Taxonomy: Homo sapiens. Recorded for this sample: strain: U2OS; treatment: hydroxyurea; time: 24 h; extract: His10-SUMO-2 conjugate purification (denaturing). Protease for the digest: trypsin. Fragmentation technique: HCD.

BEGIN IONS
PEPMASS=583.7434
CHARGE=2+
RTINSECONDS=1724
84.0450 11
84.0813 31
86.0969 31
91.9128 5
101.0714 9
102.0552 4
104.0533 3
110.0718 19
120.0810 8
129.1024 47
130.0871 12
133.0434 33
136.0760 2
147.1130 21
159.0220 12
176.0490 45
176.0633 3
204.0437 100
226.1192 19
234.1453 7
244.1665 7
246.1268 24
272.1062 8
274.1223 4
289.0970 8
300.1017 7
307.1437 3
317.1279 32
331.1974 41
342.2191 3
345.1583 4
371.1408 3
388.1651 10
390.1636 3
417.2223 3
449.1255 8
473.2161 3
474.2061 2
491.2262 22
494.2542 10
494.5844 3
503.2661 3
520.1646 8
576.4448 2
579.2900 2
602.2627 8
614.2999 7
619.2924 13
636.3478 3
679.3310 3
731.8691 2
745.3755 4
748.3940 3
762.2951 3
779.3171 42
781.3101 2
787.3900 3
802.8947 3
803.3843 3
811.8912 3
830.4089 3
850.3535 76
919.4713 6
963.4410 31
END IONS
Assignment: (+43.01)-C(+57.02)IAC(+57.02)QC(+57.02)PSK, 0.99
PTMs: carbamylation on the N-terminus, carbamidomethylation on C1, carbamidomethylation on C4 and carbamidomethylation on C6; Monoisotopic mass: 1165.4678 Da; Error: +3.8 ppm; Share of listed intensity explained: 77%; Protein: E3 SUMO-protein ligase RanBP2 (RANBP2, P49792); Protein's organism: Homo sapiens; Measured neutral mass: 1165.472 Da; Order not shown by the fragments: none
Interpreted peaks: 147.11 = y1, 234.15 = y2, 331.20 = y3, 491.23 = y4, 619.29 = y5, 779.32 = y6, 390.16 = y6^2+, 850.35 = y7, 963.44 = y8, 204.04 = b1, 317.13 = b2, 388.17 = b3, 129.10 = y1-H2O, 130.09 = y1-NH3, 473.22 = y4-H2O, 474.21 = y4-NH3, 602.26 = y5-NH3, 762.30 = y6-NH3, 176.05 = a1, 289.10 = internal-C(+57.02)Q, 345.16 = internal-IAC(+57.02), 449.13 = internal-C(+57.02)QC(+57.02), 520.16 = internal-AC(+57.02)QC(+57.02), 84.05 = imm Q-NH3, 84.08 = imm K-NH3, 86.10 = imm L/I, 101.07 = imm Q, 133.04 = imm C(cam)